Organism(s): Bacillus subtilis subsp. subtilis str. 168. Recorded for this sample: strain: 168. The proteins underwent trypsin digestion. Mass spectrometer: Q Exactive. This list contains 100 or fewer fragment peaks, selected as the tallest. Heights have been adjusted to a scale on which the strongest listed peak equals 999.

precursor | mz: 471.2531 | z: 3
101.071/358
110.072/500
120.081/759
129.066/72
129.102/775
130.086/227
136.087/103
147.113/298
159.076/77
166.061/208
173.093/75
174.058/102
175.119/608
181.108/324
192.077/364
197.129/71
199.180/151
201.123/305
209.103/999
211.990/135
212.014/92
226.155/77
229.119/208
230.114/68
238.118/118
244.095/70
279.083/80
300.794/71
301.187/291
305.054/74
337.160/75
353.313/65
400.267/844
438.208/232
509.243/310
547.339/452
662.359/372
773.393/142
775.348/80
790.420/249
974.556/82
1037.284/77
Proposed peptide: AHQTALQDFPKR
How sure: 99%
Mods: none
Chemical formula: C62H98N20O18
Calculated mass: 1410.7368 Da
Precursor error: +0.5 ppm
Backbone bonds with an ion: 9 of 11
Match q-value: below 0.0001
Species: Bacillus subtilis
Neutral mass: 1410.737 Da
Assigned peaks: imm. Q = 101.071 | imm. H = 110.072 | imm. F = 120.081 | TA internal = 173.093 | y1 = 175.119 | a2 = 181.108 | b2 = 209.103 | PK internal = 226.155 | QT internal = 230.114 | QD internal = 244.095 | b3 = 337.160 | y3 = 400.267 | b4 = 438.208 | b5 = 509.243 | y4 = 547.339 | y5 = 662.359 | y6-NH3 = 773.393 | y6 = 790.420 | y8 = 974.556